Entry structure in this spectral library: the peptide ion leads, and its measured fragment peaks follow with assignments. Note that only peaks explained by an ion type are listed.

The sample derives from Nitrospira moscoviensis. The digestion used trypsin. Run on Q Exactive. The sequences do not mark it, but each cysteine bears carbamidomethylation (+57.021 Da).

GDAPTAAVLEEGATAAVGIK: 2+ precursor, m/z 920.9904
BEGIN PEAKS
mz=129.103 int=59 "y1-H2O+"
mz=130.086 int=30 "y1-NH3+"
mz=147.113 int=40 "y1+"
mz=242.150 int=31 "int(AAV)"
mz=244.093 int=30 "b3+"
mz=252.134 int=41 "int(APT-H2O)"
mz=260.197 int=17 "y2+"
mz=270.146 int=59 "int(APT)"
mz=317.218 int=57 "y3+"
mz=341.146 int=17 "b4+"
mz=341.182 int=100 "int(APTA)"
mz=416.291 int=53 "y4+"
mz=440.252 int=27 "int(PTAAV)"
mz=487.324 int=46 "y5+"
mz=495.224 int=17 "b6-H2O+"
mz=513.229 int=18 "b6+"
mz=558.363 int=14 "y6+"
mz=566.265 int=17 "b7-H2O+"
mz=584.271 int=28 "b7+"
mz=659.409 int=31 "y7+"
mz=683.344 int=23 "b8+"
mz=730.454 int=14 "y8+"
mz=787.469 int=42 "y9+"
mz=916.512 int=43 "y10+"
mz=1045.556 int=59 "y11+"
mz=1158.637 int=88 "y12+"
mz=1257.697 int=51 "y13+"
mz=1328.742 int=40 "y14+"
END PEAKS
Match probability: 99%

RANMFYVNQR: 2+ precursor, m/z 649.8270
BEGIN PEAKS
mz=101.072 int=13 "immonium Q"
mz=112.088 int=28 "immonium R-NH3"
mz=120.082 int=20 "immonium F"
mz=136.076 int=100 "immonium Y"
mz=157.109 int=13 "y1-H2O+"
mz=158.093 int=13 "y1-NH3+"
mz=175.120 int=67 "y1+"
mz=211.120 int=10 "b2-NH3+"
mz=383.171 int=8 "b6-H2O++"
mz=473.226 int=8 "b4+"
mz=499.264 int=9 "y4-NH3+"
mz=620.297 int=13 "b5+"
mz=641.316 int=32 "p-NH3++"
mz=783.353 int=27 "b6+"
mz=854.432 int=10 "a7+"
mz=882.407 int=8 "b7+"
mz=996.465 int=17 "b8+"
mz=1142.525 int=11 "y9+"
END PEAKS
Match probability: 99%